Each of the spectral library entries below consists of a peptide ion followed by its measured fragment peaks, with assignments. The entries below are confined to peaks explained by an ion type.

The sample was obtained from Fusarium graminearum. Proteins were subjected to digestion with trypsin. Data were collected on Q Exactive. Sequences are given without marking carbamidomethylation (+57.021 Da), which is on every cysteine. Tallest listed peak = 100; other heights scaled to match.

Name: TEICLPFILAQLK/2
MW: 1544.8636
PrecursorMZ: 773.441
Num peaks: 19
120.081 23 imm. F
129.103 11 y1-H2O
147.113 15 y1
203.102 47 a2
231.098 92 b2
245.129 16 internal PF
246.128 16 internal IC-CO
274.122 40 internal IC
344.184 25 b3
358.211 15 internal LPF
388.256 12 y3
459.295 29 y4
504.213 17 b4
572.380 24 y5
670.389 26 internal PFILAQ
685.461 13 y6
929.584 100 y8
1042.662 24 y9
1202.680 28 y10
Reliability: near certain

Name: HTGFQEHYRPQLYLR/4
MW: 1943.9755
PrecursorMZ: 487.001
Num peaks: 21
136.076 18 imm. Y
175.120 32 y1
239.114 30 b2
415.902 26 y9+++
443.205 20 b4
451.266 24 y3
473.287 22 y7++
482.750 35 parent-NH3++++
483.000 19 parent-NH3++++ isotope
554.818 100 y8++
564.350 16 y4
571.260 17 b5
623.349 97 y9++
679.363 20 y10-NH3++
687.868 52 y10++
688.371 84 y10++ isotope
743.383 27 y11-NH3++
743.887 29 y11-NH3++ isotope
751.895 30 y11++
752.398 38 y11++ isotope
789.463 43 y6
Reliability: near certain

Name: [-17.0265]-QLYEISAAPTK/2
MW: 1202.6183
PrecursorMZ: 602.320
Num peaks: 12
84.082 13 imm. K-NH3
86.097 100 imm. L/I
129.103 15 y1-H2O
130.087 12 y1-NH3
136.076 41 imm. Y
147.113 20 y1
197.129 11 a2
345.214 21 y3
388.187 8 b3
416.248 7 y4
574.323 16 y6
687.407 10 y7
Reliability: very likely

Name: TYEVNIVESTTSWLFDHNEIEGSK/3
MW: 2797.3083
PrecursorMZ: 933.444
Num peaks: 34
200.140 15 internal NI-CO
201.124 10 internal EV-CO
214.119 8 internal VN
228.135 10 internal NI
229.118 8 internal EV
237.124 100 a2
265.118 53 b2
291.167 20 y3
293.114 7 internal YE
325.150 10 internal EVN-H2O
327.204 13 internal VNI
343.162 12 internal EVN
394.162 46 b3
420.211 17 y4
456.246 8 internal EVNI
493.230 9 b4
590.251 7 b5-NH3
720.357 10 b6
776.381 10 y7
913.441 22 y8
925.934 12 y16++
981.948 8 y17-NH3++
990.453 18 y17++
1028.465 18 y9
1039.990 27 y18++
1096.536 11 y19++
1153.546 9 y20++
1175.538 32 y10
1288.625 30 y11
1474.697 16 y12
1561.741 17 y13
1662.784 8 y14
1763.843 7 y15
1850.873 9 y16
Reliability: near certain

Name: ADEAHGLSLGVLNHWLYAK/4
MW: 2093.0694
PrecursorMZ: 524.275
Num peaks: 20
147.113 100 y1
159.077 52 a2
159.092 31 imm. W
187.072 49 b2
201.125 29 y2-NH3
218.151 85 y2
245.077 32 internal DE
258.145 32 internal GLS
381.214 81 y3
409.224 31 y6++
466.243 38 y7++
494.302 50 y4
551.271 29 internal LNHW
581.231 31 b6
600.832 55 y10++
601.333 57 y10++ isotope
680.379 87 y5
817.438 51 y6
931.483 60 y7
1044.565 45 y8
Reliability: near certain